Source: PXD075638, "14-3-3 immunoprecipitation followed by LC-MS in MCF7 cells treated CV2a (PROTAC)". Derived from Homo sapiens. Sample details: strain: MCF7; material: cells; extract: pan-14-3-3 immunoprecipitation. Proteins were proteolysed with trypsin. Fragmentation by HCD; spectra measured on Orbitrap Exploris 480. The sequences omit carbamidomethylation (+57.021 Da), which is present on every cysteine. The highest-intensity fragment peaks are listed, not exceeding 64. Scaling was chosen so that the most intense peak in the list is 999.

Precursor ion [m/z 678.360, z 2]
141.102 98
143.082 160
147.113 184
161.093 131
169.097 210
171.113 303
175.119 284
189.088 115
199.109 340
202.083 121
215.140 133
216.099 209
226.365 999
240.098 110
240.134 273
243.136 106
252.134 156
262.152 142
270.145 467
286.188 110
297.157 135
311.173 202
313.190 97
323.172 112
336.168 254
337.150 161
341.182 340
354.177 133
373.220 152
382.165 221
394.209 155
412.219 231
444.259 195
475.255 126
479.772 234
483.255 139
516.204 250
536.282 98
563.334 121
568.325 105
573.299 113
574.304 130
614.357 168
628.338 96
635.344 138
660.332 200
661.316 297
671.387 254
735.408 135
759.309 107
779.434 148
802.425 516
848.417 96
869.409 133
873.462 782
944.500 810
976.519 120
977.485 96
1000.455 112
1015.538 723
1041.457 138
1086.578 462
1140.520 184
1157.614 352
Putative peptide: TPAAAAAMNLASPR(+14.02)
Match confidence: 0.65
Measured neutral mass: 1354.705 Da
Annotated peaks: 944.50 (y9) | 873.46 (y8) | 1015.54 (y10) | 802.43 (y7) | 270.15 (b3) | 1086.58 (y11) | 1157.61 (y12) | 199.11 (b2) | 341.18 (b4) | 171.11 (a2) | 240.13 (int PAA) | 671.39 (y6) | 412.22 (b5) | 169.10 (int PA) | 311.17 (int PAAA) | 444.26 (y4) | 143.08 (int AA) | 252.13 (b3-H2O) | 394.21 (b5-H2O) | 373.22 (y3) | 483.26 (b6) | 323.17 (b4-H2O) | 286.19 (y2) | 536.28 (b7-H2O) | 141.10 (int PA-CO) | 313.19 (a4)